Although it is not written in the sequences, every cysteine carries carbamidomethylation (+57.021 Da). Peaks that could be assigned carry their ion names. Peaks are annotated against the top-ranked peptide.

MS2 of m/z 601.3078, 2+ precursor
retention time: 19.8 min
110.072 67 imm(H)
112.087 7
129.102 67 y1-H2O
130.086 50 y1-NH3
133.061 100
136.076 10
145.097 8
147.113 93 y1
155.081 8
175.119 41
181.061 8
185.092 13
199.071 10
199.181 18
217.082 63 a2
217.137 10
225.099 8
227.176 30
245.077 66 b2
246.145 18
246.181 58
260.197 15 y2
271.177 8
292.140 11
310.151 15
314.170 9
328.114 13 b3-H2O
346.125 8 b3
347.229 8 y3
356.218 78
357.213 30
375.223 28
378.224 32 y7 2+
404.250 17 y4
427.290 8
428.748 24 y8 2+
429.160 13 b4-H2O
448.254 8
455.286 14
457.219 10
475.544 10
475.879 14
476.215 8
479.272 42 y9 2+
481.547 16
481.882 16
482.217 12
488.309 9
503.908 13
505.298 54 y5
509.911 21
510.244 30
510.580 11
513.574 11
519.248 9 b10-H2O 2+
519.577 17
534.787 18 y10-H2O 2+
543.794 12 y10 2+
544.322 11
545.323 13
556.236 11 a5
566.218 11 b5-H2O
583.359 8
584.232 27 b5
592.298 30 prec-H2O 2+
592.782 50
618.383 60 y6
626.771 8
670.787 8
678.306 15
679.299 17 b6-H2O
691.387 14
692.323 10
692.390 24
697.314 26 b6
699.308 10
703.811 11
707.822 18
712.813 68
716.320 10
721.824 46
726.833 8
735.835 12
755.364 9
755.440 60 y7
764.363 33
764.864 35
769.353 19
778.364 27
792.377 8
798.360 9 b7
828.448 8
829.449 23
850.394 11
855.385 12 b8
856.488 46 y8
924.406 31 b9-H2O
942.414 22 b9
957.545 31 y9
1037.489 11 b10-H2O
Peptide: DETTHITGSLK (confident, 99%)
Chemical formula: C50H84N14O20
Error: +2.0 ppm
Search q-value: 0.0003
Protein match: L-cysteine desulfhydrase Cds1 (cds1, O69652)
Precursor neutral mass: 1200.601 Da
Residues the ladder does not order: none

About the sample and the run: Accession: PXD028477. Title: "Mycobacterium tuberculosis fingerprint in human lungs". Species listed for the study: Homo sapiens and Mycobacterium tuberculosis H37Rv. Proof-of-concept study testing whether pulmonary tuberculosis can be diagnosed from exhaled breath condensate (EBC) by detecting Mycobacterium tuberculosis lipids, lipoarabinomannan and proteins. Label-free proteomics compared individual EBCs from smear-positive adult TB patients and culture- or smear-positive children with healthy adults, healthy children and adults with bacterial pneumonia, and followed some children during anti-TB treatment. Recorded for this sample: material: exhaled breath condensate; extract: total protein, trypsin digest. Proteolysis was carried out with trypsin. The experiment used Q Exactive HF-X as its mass spectrometer.